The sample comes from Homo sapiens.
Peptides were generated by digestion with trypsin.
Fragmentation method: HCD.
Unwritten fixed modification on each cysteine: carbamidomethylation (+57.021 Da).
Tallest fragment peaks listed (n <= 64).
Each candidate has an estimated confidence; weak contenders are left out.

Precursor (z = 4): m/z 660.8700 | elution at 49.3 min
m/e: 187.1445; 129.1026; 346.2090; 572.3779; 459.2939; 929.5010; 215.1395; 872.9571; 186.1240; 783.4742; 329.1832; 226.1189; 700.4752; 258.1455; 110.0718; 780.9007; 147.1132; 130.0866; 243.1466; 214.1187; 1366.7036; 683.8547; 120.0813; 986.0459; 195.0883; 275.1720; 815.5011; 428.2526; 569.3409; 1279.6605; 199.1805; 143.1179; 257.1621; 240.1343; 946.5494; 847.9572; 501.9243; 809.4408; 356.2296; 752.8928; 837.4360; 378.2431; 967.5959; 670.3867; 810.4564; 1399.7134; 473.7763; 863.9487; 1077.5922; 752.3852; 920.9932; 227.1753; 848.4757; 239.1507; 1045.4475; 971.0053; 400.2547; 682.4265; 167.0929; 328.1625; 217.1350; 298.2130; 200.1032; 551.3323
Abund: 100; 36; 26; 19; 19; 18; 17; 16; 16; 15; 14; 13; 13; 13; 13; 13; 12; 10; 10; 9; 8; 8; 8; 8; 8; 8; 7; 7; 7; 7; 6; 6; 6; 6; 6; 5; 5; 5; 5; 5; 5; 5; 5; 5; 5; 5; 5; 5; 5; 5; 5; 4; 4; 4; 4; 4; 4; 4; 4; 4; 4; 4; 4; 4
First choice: TLNVNKIIALGHSGFEMDKLIAQK, secure
Modified residues: none
Chemical formula: C118H198N32O34S
Monoisotopic mass: 2639.4469 Da
Precursor error: +1.5 ppm
Intensity explained: 88%
Bond coverage: 19 of 23
Protein match: 5'-nucleotidase (NT5E, P21589)
Protein positions: 209-232
Protein's organism: Homo sapiens
Residues the ladder does not order: T1-L2, N5-K6, G14-E16
Annotated peaks:
- 147.1132: y1
- 275.1720: y2
- 346.2090: y3
- 459.2939: y4
- 572.3779: y5
- 700.4752: y6
- 815.5011: y7
- 946.5494: y8
- 473.7763: y8++
- 1279.6605: y11
- 1366.7036: y12
- 683.8547: y12++
- 752.3852: y13++
- 501.9243: y13+++
- 780.9007: y14++
- 837.4360: y15++
- 872.9571: y16++
- 929.5010: y17++
- 986.0459: y18++
- 809.4408: y22+++
- 215.1395: b2
- 329.1832: b3
- 428.2526: b4
- 670.3867: b6
- 783.4742: b7
- 967.5959: b9
- 847.9572: b16++
- 971.0053: b18++
- 129.1026: y1-H2O
- 130.0866: y1-NH3
- 257.1621: y2-H2O
- 258.1455: y2-NH3
- 863.9487: y16-H2O++
- 920.9932: y17-NH3++
- 187.1445: a2
- 400.2547: a4
- 167.0929: int GH-CO
- 186.1240: int NV-CO
- 195.0883: int GH
- 199.1805: int II-CO
- 200.1032: int AQ
- 214.1187: int NV
- 227.1753: int II
- 243.1466: int NK
- 298.2130: int IIA
- 328.1625: int NVN
- 356.2296: int NKI
- 110.0718: H immonium
- 120.0813: F immonium
- 752.8928: y13++ isotope